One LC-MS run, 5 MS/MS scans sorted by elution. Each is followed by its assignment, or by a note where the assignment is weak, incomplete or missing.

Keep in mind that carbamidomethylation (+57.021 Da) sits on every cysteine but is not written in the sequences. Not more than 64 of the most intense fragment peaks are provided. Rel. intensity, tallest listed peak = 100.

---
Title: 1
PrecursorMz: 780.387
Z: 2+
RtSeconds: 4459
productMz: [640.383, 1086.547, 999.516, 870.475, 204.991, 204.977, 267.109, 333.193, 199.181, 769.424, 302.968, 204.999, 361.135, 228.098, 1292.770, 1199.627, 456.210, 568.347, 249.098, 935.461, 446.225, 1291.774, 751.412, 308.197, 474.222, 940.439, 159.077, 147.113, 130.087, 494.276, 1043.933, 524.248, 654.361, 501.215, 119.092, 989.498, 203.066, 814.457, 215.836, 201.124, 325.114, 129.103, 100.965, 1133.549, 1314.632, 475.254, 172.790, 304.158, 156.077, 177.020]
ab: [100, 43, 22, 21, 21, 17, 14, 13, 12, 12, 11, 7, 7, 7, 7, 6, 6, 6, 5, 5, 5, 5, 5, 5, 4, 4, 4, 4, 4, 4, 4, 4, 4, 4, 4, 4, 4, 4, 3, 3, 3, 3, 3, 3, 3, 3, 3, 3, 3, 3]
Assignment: GTSN(+0.98)LSETEPPLWK
Chance of being right: 99%
Precursor neutral mass: 1558.759 Da
Fragment ions:
  129.103 y1-18
  130.087 y1-17
  147.113 y1
  159.077 b2
  201.124 internal LS
  203.066 internal SN(+0.98)
  228.098 b3-18
  308.197 internal PPL
  333.193 y2
  361.135 b4
  446.225 a5
  456.210 b5-18
  474.222 b5
  494.276 internal PPLW
  640.383 y5
  751.412 y6-18
  769.424 y6
  870.475 y7
  999.516 y8
  1086.547 y9
  1199.627 y10

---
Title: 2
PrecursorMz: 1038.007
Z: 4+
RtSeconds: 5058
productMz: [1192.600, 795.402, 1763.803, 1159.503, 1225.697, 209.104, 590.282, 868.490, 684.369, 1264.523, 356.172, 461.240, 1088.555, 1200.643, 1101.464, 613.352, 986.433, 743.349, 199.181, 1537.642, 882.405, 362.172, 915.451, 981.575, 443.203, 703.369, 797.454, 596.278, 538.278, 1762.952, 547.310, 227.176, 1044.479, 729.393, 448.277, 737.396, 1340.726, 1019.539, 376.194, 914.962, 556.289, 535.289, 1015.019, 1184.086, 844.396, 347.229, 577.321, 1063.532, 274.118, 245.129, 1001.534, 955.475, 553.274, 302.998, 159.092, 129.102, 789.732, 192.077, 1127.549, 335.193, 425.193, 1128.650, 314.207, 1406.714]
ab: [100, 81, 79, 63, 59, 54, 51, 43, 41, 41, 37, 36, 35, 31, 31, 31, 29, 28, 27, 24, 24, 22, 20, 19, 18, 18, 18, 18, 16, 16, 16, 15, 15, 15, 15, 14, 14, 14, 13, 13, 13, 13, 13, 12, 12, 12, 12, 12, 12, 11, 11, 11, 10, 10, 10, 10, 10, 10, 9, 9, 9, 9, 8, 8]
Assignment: (+43.01)-NGNCTGIKIYVSDDGKAHFSISNSAEDPFIAIHAESKL
Chance of being right: 90%
Precursor neutral mass: 4147.999 Da
Fragment ions:
  347.229 y3
  356.172 internal AHF
  443.203 internal AHFS
  547.310 y5
  613.352 y11(2+)
  684.369 y6
  795.402 y22(3+)
  797.454 y7
  868.490 y8
  914.962 y17(2+)
  981.575 y9
  1015.019 y19(2+)
  1088.555 y20(2+)
  1128.650 y10
  1184.086 y22-17(2+)
  1192.600 y22(2+)
  1225.697 y11
  1340.726 y12

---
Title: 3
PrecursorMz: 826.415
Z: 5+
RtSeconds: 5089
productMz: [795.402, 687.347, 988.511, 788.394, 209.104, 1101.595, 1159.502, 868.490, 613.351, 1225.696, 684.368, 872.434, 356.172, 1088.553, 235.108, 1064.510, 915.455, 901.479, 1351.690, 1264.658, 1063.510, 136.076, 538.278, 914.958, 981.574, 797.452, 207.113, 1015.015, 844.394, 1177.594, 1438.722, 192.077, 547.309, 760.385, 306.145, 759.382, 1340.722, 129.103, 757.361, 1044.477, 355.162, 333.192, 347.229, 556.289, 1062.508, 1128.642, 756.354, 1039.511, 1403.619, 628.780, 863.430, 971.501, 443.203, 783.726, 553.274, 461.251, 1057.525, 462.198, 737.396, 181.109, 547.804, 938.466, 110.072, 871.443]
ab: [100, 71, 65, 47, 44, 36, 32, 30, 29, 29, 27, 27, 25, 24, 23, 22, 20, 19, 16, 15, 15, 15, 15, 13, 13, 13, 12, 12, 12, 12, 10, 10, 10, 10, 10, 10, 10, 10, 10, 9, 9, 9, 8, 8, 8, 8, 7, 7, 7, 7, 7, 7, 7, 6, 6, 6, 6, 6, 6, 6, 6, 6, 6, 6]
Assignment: (+43.01)-KADGSPVNTGVETTTPSKQSNNKYAASSYLSLTPEQWK
Chance of being right: 90%
Precursor neutral mass: 4127.039 Da
Fragment ions:
  129.103 y1-18
  136.076 imm(Y)
  306.145 internal YAA
  333.192 y2
  355.162 internal PEQ
  461.251 y3
  687.347 y5
  788.394 y6
  863.430 y15-18(2+)
  872.434 y15(2+)
  901.479 y7
  988.511 y8
  1063.510 b21-17(2+)
  1101.595 y9
  1264.658 y10
  1351.690 y11
  1438.722 y12

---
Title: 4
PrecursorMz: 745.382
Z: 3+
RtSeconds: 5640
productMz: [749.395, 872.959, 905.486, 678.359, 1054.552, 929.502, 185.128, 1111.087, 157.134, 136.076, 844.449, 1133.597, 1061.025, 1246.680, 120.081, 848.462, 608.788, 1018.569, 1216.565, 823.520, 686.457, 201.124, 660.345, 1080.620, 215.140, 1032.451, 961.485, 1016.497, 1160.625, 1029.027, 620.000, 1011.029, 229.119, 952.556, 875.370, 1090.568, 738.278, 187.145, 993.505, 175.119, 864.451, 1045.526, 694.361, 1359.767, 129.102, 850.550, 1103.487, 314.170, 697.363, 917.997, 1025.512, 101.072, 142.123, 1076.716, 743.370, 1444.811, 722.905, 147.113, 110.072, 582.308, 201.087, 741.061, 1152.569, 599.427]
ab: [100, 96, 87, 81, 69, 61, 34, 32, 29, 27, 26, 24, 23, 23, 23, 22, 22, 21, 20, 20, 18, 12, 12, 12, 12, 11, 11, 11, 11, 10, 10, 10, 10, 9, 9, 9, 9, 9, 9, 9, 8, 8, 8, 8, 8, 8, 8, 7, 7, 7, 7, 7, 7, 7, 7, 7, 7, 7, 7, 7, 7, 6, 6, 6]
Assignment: IAEYM(+15.99)NHLIDIGVAGFRLDA
Chance of being right: 50%
Other candidates: IAEYM(+15.99)NHLIDIGVAGFRIDA, 50%
The I/L forms fit the peaks equally well.
Precursor neutral mass: 2233.124 Da
Fragment ions for the first candidate:
  110.072 imm(H)
  120.081 imm(F)
  136.076 imm(Y)
  157.134 a2
  185.128 b2
  201.087 internal AE
  201.124 internal ID-28
  229.119 internal ID
  314.170 b3
  608.788 b10(2+)
  660.345 y6-18
  678.359 y6
  743.370 b13(2+)
  749.395 y7
  848.462 y8
  875.370 b7
  905.486 y9
  993.505 y18-64(2+)
  1016.497 y18-18(2+)
  1018.569 y10
  1025.512 y18(2+)
  1029.027 y19-64(2+)
  1061.025 y19(2+)
  1133.597 y11
  1152.569 b10-64
  1216.565 b10
  1246.680 y12
  1359.767 y13

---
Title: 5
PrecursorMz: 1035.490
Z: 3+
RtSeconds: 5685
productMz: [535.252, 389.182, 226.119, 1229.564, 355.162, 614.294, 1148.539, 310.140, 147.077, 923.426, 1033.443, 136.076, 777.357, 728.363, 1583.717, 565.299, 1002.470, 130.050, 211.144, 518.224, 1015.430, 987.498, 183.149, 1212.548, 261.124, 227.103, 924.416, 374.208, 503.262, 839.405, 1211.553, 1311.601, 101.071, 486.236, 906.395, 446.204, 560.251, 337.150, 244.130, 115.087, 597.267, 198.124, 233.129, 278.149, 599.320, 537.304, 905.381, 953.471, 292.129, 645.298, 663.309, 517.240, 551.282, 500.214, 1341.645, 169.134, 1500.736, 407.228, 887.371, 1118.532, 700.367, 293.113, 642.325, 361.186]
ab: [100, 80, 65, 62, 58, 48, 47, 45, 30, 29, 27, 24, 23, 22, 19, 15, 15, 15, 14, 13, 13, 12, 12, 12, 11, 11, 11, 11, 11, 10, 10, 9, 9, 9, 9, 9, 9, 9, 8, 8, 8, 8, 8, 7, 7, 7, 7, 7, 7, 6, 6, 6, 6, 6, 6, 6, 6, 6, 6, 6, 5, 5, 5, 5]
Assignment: FGYGYGPYQPVPEQPLYPQPYQPQYQ
Chance of being right: 90%
Precursor neutral mass: 3103.448 Da
Fragment ions:
  101.071 imm(Q)
  130.050 y1-17
  136.076 imm(Y)
  147.077 y1
  183.149 internal PL-28
  198.124 internal QP-28
  211.144 internal PL
  226.119 internal QP
  227.103 internal PE
  233.129 internal PY-28
  261.124 internal PY
  292.129 y2-18
  293.113 y2-17
  310.140 y2
  337.150 internal PEQ-18
  355.162 internal PEQ
  374.208 internal PLY
  389.182 internal PYQ
  446.204 internal GPYQ
  486.236 internal PYQP
  517.240 y4-18
  518.224 y4-17
  535.252 y4
  551.282 internal PVPEQ
  565.299 internal PEQPL
  599.320 internal PLYPQ
  614.294 internal PQPYQ
  663.309 y5
  728.363 internal PEQPLY
  777.357 internal PYQPQY
  887.371 b8-18
  905.381 b8
  906.395 y7-17
  923.426 y7
  1015.430 b9-18
  1033.443 b9
  1148.539 y9
  1211.553 b11-18
  1212.548 b11-18 13C
  1229.564 b11
  1311.601 y10
  1583.717 b14

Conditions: Sampled organism(s): Homo sapiens. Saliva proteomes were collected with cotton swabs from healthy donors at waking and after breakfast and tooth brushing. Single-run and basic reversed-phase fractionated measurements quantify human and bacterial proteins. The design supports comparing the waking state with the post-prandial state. Recorded for this sample: material: saliva; clinical group: healthy. The technique used to fragment the peptides was HCD.